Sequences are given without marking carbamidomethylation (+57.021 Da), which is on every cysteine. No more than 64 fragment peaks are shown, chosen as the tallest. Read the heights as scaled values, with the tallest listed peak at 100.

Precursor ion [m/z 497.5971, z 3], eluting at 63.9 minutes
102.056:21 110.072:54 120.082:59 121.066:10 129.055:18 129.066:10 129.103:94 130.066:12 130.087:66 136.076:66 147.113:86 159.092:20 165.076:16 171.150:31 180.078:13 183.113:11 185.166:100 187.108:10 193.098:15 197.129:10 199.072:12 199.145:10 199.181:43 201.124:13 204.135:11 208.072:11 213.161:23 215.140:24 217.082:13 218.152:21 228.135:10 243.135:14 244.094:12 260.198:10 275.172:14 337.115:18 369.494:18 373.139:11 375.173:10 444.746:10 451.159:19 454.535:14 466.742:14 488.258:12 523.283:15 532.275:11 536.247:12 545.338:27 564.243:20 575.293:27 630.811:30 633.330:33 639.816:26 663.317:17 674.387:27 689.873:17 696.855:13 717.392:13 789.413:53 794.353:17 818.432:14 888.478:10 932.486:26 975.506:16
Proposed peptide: VLESSSVDELREK
ID confidence: 99%
Modified residues: none | Formula: C62H107N17O25 | Mass error: +4.7 ppm
What each peak is: 102.056 = Imm-E; 129.103 = y1-H2O; 130.066 = y2-NH3^2; 130.087 = y1-NH3; 147.113 = y1; 185.166 = a2; 213.161 = b2; 444.746 = y7^2; 488.258 = y8^2; 545.338 = y4; 575.293 = y10^2; 630.811 = y11-H2O^2; 639.816 = y11^2; 674.387 = y5; 789.413 = y6; 888.478 = y7; 975.506 = y8

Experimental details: Species sampled: Homo sapiens. The sample: method: Q Exactive, LC-MS/MS. The data were collected using HCD fragmentation.